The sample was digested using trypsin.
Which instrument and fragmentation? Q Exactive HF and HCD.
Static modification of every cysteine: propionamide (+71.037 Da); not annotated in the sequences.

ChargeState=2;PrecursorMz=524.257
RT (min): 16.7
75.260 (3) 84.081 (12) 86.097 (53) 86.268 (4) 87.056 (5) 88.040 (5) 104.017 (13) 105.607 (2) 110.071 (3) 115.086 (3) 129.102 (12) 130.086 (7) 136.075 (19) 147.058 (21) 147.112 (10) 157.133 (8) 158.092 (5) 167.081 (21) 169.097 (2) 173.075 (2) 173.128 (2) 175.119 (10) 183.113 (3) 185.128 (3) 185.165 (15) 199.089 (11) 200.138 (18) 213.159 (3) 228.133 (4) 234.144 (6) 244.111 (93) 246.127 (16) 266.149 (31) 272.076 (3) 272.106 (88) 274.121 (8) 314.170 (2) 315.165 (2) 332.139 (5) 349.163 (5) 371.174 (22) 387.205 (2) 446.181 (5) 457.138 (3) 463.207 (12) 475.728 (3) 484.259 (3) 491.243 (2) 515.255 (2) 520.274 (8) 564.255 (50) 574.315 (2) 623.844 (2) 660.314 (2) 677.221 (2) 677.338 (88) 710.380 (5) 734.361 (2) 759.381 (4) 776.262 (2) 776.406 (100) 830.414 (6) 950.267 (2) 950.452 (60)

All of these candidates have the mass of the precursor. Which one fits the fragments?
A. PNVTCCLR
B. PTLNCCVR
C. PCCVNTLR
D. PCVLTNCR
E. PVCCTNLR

D, i.e. PCVLTNCR.

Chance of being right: 0.99
Peak assignments: 175.12 [y1], 349.16 [y2], 463.21 [y3], 564.26 [y4], 677.34 [y5], 776.41 [y6], 950.45 [y7], 475.73 [y7++], 272.11 [b2], 371.17 [b3], 484.26 [b4], 158.09 [y1-NH3], 332.14 [y2-NH3], 446.18 [y3-NH3], 274.12 [y4-NH3++], 660.31 [y5-NH3], 759.38 [y6-NH3], 244.11 [a2], 515.26 [precursor-H2O++], 185.17 [int. VL-CO], 213.16 [int. VL], 387.21 [int. CVL], 86.10 [immonium L/I], 87.06 [immonium N]